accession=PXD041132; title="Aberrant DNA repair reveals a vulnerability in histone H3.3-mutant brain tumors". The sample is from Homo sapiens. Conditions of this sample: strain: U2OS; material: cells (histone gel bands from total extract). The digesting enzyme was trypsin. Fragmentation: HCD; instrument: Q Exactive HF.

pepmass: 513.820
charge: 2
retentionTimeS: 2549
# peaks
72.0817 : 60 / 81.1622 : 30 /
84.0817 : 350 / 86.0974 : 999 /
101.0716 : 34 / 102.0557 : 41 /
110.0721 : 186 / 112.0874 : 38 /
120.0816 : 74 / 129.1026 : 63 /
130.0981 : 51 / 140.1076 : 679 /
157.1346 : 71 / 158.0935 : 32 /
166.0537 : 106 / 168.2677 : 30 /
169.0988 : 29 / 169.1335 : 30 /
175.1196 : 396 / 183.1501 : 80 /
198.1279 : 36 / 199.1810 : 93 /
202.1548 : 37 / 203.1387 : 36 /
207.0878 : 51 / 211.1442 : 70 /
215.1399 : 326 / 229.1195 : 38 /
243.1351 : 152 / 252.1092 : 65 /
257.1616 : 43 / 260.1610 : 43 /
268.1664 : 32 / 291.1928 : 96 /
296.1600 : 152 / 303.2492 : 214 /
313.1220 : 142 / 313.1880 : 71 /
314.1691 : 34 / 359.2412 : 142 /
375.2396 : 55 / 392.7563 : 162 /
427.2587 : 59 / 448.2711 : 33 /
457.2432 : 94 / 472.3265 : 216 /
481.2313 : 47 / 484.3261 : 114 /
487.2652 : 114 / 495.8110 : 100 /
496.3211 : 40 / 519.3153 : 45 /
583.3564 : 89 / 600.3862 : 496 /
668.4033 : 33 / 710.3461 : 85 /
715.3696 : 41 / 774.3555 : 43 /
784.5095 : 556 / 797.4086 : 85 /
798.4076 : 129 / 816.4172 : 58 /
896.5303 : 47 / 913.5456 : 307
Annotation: y1 175.12; y2 359.24; y3 472.33; y4 600.39; y5 784.51; y5(2+) 392.76; y6 913.55; b2 243.14; b3 427.26; b5 668.40; y1-NH3 158.09; y4-NH3 583.36; y6-NH3 896.53; y6-H2O(2+) 448.27; a2 215.14; int(K[Propionyl]Q) 313.19; imm. L/I 86.10; imm. Q 101.07; imm. E 102.06; imm. R-NH3 112.09
Leading candidate: IEK[Propionyl]QLK[Propionyl]R
Certainty: 0.85
Alternative assignments: anything else, 0.15
Modified residues: propionylation on K3 and propionylation on K6; Intensity explained: 51%; Cleavages seen: 6 of 6; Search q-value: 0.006; Neutral mass: 1025.625 Da